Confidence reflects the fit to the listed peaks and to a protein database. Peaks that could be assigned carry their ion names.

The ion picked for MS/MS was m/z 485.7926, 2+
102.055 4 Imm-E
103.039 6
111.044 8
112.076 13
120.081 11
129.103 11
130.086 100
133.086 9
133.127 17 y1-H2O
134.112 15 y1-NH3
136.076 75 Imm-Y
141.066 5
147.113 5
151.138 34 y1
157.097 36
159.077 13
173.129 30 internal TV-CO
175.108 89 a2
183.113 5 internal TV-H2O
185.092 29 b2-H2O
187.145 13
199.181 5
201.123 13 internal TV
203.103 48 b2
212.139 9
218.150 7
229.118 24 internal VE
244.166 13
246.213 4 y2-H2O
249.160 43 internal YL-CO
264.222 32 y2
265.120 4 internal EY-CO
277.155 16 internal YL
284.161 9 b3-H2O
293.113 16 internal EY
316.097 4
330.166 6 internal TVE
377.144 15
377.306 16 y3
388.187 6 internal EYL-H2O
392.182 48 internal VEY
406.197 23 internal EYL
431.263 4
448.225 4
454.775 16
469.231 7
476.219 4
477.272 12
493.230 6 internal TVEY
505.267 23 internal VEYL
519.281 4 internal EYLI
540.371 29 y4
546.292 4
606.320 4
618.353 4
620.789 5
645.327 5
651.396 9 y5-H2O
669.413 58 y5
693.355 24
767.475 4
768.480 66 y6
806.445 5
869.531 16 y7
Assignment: TTVEYLIK[Label:2H(4)], 99%
Modified residues: a SILAC label on K8; Elemental formula: C45H71[2H]4N9O14; Theoretical neutral mass: 969.5685 Da; Precursor mass error: +2.3 ppm; From protein: Acetyl-CoA carboxylase 1 (ACACA, Q13085); Species: Homo sapiens; Observed mass: 969.571 Da

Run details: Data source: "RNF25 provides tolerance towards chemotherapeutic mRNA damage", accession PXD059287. Taxon: Homo sapiens. Proteins were cut into peptides with trypsin. Fragmentation was carried out by HCD, with Q Exactive Plus as the instrument.